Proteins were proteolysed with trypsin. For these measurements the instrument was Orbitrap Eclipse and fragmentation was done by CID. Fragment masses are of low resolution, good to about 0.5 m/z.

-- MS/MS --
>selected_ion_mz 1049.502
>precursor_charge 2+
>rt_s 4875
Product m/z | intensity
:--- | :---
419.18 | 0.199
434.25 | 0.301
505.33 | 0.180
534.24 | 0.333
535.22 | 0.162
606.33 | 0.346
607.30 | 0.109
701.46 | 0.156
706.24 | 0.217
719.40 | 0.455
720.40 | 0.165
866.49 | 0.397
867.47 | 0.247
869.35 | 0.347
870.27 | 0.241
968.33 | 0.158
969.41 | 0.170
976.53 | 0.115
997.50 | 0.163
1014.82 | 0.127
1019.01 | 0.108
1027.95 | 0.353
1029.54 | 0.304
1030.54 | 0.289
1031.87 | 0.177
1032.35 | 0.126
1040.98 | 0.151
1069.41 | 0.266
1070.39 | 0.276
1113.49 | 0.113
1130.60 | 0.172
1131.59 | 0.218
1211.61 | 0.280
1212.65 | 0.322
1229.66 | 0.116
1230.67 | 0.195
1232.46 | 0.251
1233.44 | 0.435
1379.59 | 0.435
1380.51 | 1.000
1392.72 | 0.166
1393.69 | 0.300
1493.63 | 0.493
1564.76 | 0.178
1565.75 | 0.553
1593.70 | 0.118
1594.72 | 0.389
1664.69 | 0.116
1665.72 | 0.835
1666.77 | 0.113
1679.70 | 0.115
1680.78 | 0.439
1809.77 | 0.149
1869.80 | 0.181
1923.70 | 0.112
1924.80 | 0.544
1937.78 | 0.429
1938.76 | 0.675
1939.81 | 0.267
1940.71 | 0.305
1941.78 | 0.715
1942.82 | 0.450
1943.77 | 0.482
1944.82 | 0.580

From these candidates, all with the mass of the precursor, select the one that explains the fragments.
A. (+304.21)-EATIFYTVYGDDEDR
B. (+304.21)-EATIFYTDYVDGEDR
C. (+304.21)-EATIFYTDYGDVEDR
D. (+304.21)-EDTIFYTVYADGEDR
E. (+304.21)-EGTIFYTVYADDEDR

A, that is, (+304.21)-EATIFYTVYGDDEDR.

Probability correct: 0.99
Peaks accounted for: 419.18 is y3, 434.25 is b1, 505.33 is b2, 534.24 is y4, 606.33 is b3, 607.30 is b3 iso1, 701.46 is b4-H2O, 706.24 is y6, 719.40 is b4, 720.40 is b4 iso1, 866.49 is b5, 867.47 is b5 iso1, 869.35 is y7, 870.27 is y7 iso1, 968.33 is y8, 1029.54 is b6, 1069.41 is y9, 1130.60 is b7, 1211.61 is b8-H2O, 1229.66 is b8, 1232.46 is y10, 1379.59 is y11, 1392.72 is b9, 1564.76 is b11, 1593.70 is y13, 1664.69 is y14, 1679.70 is b12